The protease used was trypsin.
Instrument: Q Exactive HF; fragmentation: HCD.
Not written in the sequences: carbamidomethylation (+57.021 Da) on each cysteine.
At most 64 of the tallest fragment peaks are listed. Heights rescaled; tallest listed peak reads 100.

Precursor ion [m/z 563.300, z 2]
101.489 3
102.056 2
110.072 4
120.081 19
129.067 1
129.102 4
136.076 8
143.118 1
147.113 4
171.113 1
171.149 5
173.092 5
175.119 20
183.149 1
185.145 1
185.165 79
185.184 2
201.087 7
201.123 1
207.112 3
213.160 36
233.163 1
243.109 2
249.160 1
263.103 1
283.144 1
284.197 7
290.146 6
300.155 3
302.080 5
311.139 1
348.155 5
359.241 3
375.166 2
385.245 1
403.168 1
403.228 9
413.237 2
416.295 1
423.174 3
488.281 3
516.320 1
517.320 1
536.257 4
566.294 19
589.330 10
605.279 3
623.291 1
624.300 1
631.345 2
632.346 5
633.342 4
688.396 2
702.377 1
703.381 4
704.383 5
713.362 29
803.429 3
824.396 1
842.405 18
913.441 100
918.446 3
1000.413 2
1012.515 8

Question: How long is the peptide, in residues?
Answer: Number of residues: 9.

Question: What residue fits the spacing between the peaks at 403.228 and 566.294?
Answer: Measured gap 163.066 versus residue mass 163.063: a match to tyrosine (Y).

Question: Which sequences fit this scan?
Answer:
1) LVAEFYIDR (0.99)

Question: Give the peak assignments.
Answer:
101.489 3 unassigned
102.056 2 immonium E
110.072 4 unassigned
120.081 19 immonium F
129.067 1 unassigned
129.102 4 unassigned
136.076 8 immonium Y
143.118 1 int(VA-CO)
147.113 4 unassigned
171.113 1 int(VA)
171.149 5 unassigned
173.092 5 int(AE-CO)
175.119 20 y1
183.149 1 unassigned
185.145 1 unassigned
185.165 79 a2
185.184 2 unassigned
201.087 7 int(AE)
201.123 1 unassigned
207.112 3 unassigned
213.160 36 b2
233.163 1 unassigned
243.109 2 unassigned
249.160 1 unassigned
263.103 1 unassigned
283.144 1 int(FY-CO)
284.197 7 b3
290.146 6 y2
300.155 3 int(VAE)
302.080 5 unassigned
311.139 1 int(FY)
348.155 5 int(AEF)
359.241 3 unassigned
375.166 2 unassigned
385.245 1 a4
403.168 1 unassigned
403.228 9 y3
413.237 2 b4
416.295 1 unassigned
423.174 3 unassigned
488.281 3 unassigned
516.320 1 unassigned
517.320 1 unassigned
536.257 4 unassigned
566.294 19 y4
589.330 10 unassigned
605.279 3 unassigned
623.291 1 unassigned
624.300 1 unassigned
631.345 2 unassigned
632.346 5 unassigned
633.342 4 unassigned
688.396 2 unassigned
702.377 1 unassigned
703.381 4 unassigned
704.383 5 unassigned
713.362 29 y5
803.429 3 unassigned
824.396 1 y6-H2O
842.405 18 y6
913.441 100 y7
918.446 3 unassigned
1000.413 2 unassigned
1012.515 8 y8

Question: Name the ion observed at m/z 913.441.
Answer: m/z 913.441 is assigned as y7, that is, the last 7 residues (AEFYIDR), charge 1+.